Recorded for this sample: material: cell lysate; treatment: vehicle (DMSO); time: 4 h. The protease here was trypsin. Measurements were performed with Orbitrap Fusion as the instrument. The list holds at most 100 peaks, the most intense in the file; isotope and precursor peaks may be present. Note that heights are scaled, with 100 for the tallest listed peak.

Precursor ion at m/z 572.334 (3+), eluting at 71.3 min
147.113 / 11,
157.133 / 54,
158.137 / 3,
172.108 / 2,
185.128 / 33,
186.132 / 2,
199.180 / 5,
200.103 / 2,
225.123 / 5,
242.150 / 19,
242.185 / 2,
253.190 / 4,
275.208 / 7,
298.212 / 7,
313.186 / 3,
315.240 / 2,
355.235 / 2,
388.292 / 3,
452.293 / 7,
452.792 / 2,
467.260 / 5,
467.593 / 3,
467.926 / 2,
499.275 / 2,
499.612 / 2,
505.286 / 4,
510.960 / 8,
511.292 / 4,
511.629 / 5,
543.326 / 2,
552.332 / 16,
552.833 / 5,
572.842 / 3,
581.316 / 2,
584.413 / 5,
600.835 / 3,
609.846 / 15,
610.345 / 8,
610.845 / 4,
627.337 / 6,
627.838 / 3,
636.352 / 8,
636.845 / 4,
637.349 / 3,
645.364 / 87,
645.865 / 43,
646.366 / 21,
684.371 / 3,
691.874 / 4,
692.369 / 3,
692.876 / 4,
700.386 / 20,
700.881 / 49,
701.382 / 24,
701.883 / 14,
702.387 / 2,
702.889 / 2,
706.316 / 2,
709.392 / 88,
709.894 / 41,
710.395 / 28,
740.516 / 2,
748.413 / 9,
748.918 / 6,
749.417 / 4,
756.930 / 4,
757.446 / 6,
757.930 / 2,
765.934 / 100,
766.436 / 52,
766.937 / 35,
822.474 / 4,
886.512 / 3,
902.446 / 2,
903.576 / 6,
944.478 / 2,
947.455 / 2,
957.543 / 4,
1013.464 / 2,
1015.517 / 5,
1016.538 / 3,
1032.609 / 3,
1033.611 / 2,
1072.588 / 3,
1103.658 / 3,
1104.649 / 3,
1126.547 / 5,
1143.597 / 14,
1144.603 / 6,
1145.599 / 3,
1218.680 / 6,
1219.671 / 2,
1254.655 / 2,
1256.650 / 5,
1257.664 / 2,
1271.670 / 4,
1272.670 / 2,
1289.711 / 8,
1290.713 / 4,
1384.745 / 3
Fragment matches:
y1	147.113
y2	275.208
y3	388.292
y5	584.413
y6	740.516
y7	903.576
y7(2+)	452.293
y9	1103.658
y9(2+)	552.332
y10	1218.680
y10(2+)	609.846
y11	1289.711
y11(2+)	645.364
y12(2+)	709.392
y13(2+)	765.934
y13(3+)	510.960
y14(2+)	822.474
b2	185.128
b3	298.212
y9-H2O(2+)	543.326
y10-H2O(2+)	600.835
y11-H2O(2+)	636.352
y11-NH3(2+)	636.845
y12-H2O(2+)	700.386
y12-NH3(2+)	700.881
y13-H2O(2+)	756.930
a2	157.133
int. QA-CO	172.108
int. QA	200.103
int. LQ	242.150
int. LK	242.185
int. LQA	313.186
int. LLQ	355.235
a2 M+1	158.137
b2 M+1	186.132
y7(2+) M+1	452.792
y13(3+) M+1	511.292
y13(3+) M+2	511.629
y9(2+) M+1	552.833
y10(2+) M+1	610.345
y10(2+) M+2	610.845
y11-NH3(2+) M+1	637.349
y11(2+) M+1	645.865
y11(2+) M+2	646.366
y12-NH3(2+) M+1	701.382
y12-NH3(2+) M+2	701.883
y12-NH3(2+) M+3	702.387
y12(2+) M+1	709.894
y12(2+) M+2	710.395
y13(2+) M+1	766.436
y13(2+) M+2	766.937
y11 M+1	1290.713
Leading candidate: ALLQADAEYRPVLKK (99%)
Calculated monoisotopic mass: 1713.9778 Da
Share of listed intensity explained: 84%
Organism: [Clostridium] asparagiforme
Order not fixed by the main ion series: A7-E8, P11-V12